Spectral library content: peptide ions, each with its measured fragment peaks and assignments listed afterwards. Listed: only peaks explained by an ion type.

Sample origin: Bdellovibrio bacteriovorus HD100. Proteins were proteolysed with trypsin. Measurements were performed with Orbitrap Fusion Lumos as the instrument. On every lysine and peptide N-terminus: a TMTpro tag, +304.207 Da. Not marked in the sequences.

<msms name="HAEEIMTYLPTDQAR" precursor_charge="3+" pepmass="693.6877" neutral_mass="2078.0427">
<masses>1195.5758 1177.5645 1116.5740 1064.5331 1015.5151 963.4821 884.4777 800.4222 771.3922 743.3992 687.3397 670.3153 642.3512 590.2903 549.7805 513.3089 508.2636 442.7428 442.2707 433.7363 386.2003 374.2137 344.1736 321.6791 305.2133 257.1584 221.6401 136.0758</masses>
<heights>8 3 2 13 3 11 8 12 22 3 53 6 7 6 28 7 5 28 12 2 100 19 10 24 4 8 5 6</heights>
<annotation>"y10" "y10-H2O" "b7" "y9" "b6" "y8" "b5" "y7" "b4" "a4" "y6" "y6-NH3" "b3" "y5" "b7-H2O(2+)" "b2" "b6(2+)" "b5(2+)" "b1" "b5-H2O(2+)" "b4(2+)" "y3" "y6(2+)" "b3(2+)" "tag ion" "b2(2+)" "b1(2+)" "Y immonium"</annotation>
</msms>
ID confidence: 99%

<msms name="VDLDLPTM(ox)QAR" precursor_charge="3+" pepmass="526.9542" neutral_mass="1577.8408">
<masses>861.5065 860.5099 747.4178 719.3513 701.3387 655.3492 558.2974 521.2493 519.3083 457.2512 404.2816 360.1779 328.1783 305.2146</masses>
<heights>6 6 100 34 7 63 21 9 54 9 17 21 12 12</heights>
<annotation>"b5+i" "b5" "b4" "y6" "y6-H2O" "y6-CH4SO" "y5-CH4SO" "y4" "b2" "y4-CH4SO" "b1" "y6(2+)" "y6-CH4SO(2+)" "tag ion"</annotation>
</msms>
ID confidence: 98%

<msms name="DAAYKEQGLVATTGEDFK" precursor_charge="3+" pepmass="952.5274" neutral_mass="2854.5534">
<masses>1698.8793 1683.9435 1442.7942 1441.7805 1272.6843 1271.6824 1253.6702 1203.1305 1172.6071 1129.5907 1101.5740 1000.5235 946.8500 928.5229 899.4788 878.5007 878.0001 842.4796 792.9453 736.4030 713.4147 707.8955 644.3658 643.8657 598.3867 579.3442 562.3141 491.2800 451.3189 420.2404 305.2141</masses>
<heights>11 11 15 9 18 17 11 10 51 27 49 38 30 16 52 59 41 64 100 61 36 41 22 19 72 21 24 16 73 49 25</heights>
<annotation>"y13" "b10" "y11+i" "y11" "y9+i" "y9" "y9-H2O" "b17(2+)" "y8" "b16(2+)" "y7" "y6" "prec-NH3(3+)" "b12(2+)" "y5" "b11(2+)+i" "b11(2+)" "b10(2+)" "b9(2+)" "b8(2+)" "y3" "b7(2+)" "b6(2+)+i" "b6(2+)" "y2" "b5(2+)" "b3" "b2" "y1" "b1" "tag ion"</annotation>
</msms>
ID confidence: 99%

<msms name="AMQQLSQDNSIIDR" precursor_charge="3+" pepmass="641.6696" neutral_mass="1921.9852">
<masses>1160.5953 1047.5063 1030.4861 1029.5010 960.4741 943.4490 876.4933 832.4131 815.3948 763.4092 735.4150 717.3897 700.3652 635.3509 607.3560 603.3474 516.3126 507.2923 479.2951 471.7365 403.2296 386.2035 376.2517 348.2571 305.2147 290.1457 260.1069 216.0981 175.1190</masses>
<heights>14 59 10 5 22 11 8 36 5 63 11 34 6 77 11 12 11 100 7 5 18 5 81 6 10 11 5 6 27</heights>
<annotation>"y10" "y9" "y9-NH3" "y9-H2O" "y8" "y8-NH3" "b5" "y7" "y7-NH3" "b4" "a4" "y6" "y6-NH3" "b3" "a3" "y5" "y4" "b2" "a2" "y8-H2O(2+)" "y3" "y3-NH3" "b1" "a1" "tag ion" "y2" "MQ internal" "SQ internal" "y1"</annotation>
</msms>
ID confidence: 99%